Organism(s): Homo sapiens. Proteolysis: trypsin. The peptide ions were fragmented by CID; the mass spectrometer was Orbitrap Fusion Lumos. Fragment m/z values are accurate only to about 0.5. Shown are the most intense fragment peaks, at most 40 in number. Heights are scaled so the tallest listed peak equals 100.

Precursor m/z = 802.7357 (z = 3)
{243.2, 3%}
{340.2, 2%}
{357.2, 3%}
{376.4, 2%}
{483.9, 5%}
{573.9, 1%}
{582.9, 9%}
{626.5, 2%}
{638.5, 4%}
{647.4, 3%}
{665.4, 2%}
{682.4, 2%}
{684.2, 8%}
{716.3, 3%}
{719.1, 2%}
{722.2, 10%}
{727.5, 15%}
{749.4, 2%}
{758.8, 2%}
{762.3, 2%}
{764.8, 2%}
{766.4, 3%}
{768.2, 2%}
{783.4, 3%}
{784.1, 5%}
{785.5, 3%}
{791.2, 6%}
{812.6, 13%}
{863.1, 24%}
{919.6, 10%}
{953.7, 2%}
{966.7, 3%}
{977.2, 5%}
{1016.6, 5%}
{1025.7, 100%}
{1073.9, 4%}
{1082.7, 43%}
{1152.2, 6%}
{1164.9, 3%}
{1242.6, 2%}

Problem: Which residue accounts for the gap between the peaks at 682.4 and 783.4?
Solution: Gap 101.0: threonine (T), residue mass 101.0.

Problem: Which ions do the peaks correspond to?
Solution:
mz,ion
1025.7,y16++
1082.7,y17++
863.1,y13++
727.5,y10++
812.6,y12++
722.2,y17+++
919.6,y14++
582.9,y8++
684.2,y16+++
977.2,y15++
784.1,y11++
483.9,y6++
638.5,y9-H2O++
357.2,b3
243.2,b2
1164.9,y8
766.4,b7-NH3
966.7,y6
647.4,y9++
783.4,b7
665.4,b6-NH3
682.4,b6
764.8,y18+++
376.4,y1
626.5,y3
1242.6,b11

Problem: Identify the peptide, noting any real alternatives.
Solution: NQNPDLTGLC(cam)EPTPQDHIK(tmt)
Confidence: confident